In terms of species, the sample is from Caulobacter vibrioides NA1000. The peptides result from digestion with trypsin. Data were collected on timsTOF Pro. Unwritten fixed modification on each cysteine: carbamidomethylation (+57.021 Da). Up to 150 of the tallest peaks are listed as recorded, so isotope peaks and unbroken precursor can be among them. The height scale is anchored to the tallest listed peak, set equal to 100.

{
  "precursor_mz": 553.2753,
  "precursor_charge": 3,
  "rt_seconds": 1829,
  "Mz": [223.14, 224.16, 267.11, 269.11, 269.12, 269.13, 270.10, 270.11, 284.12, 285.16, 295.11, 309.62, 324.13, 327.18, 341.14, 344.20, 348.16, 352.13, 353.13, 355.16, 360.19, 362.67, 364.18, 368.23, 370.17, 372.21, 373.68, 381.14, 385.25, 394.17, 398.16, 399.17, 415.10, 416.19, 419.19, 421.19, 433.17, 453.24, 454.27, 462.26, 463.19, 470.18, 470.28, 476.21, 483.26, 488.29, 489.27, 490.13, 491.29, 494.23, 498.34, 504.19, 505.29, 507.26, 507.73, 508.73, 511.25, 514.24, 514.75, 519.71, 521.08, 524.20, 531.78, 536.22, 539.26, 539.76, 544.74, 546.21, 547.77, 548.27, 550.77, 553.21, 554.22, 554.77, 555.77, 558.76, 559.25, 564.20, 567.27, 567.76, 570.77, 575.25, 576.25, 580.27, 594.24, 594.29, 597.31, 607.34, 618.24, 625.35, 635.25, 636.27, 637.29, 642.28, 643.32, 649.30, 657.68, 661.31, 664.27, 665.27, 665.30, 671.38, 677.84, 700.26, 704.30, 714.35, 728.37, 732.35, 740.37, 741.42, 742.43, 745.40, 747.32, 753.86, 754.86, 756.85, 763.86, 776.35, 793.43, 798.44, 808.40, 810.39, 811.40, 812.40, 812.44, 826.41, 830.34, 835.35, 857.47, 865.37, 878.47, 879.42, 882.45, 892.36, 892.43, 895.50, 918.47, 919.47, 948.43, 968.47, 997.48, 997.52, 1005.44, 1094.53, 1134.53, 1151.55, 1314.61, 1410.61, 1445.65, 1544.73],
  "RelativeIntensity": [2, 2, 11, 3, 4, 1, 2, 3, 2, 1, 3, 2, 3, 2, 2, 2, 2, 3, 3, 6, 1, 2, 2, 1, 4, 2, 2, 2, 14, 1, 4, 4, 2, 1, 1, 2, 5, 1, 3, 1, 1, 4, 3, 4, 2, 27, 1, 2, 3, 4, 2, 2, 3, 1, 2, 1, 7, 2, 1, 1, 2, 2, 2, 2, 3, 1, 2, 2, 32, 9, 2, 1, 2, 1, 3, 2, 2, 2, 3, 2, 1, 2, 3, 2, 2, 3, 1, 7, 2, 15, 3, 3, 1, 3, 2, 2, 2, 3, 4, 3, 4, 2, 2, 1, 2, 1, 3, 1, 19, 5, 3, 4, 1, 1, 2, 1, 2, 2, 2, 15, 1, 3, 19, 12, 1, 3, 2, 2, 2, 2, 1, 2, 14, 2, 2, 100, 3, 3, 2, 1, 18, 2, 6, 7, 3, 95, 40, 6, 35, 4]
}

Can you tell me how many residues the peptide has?
Number of residues: 15.

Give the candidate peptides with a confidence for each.
* IVMYGPDAADHPMLK, probability 99%

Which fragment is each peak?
{"1151.55": "y11", "1314.61": "y12", "1445.65": "y13", "547.77": "y10²⁺", "488.29": "y4", "740.37": "y6", "811.40": "y7", "997.48": "y9", "625.35": "y5", "882.45": "y8", "812.40": "y7 M+1", "267.11": "int MY-CO", "548.27": "y10²⁺ M+1", "1094.53": "y10", "470.18": "int PDAAD", "1544.73": "y14", "1134.53": "y11-NH3", "352.13": "int MYG", "470.28": "y4-H2O", "567.27": "y11-H2O²⁺", "270.11": "int GPD", "295.11": "int MY", "341.14": "int GPDA", "344.20": "b3", "284.12": "int PDA", "649.30": "y12-NH3²⁺", "763.86": "y14-H2O²⁺", "507.26": "b4"}

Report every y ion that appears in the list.
y4, y5, y6, y7, y8, y9, y10, y11, y12, y13 and y14.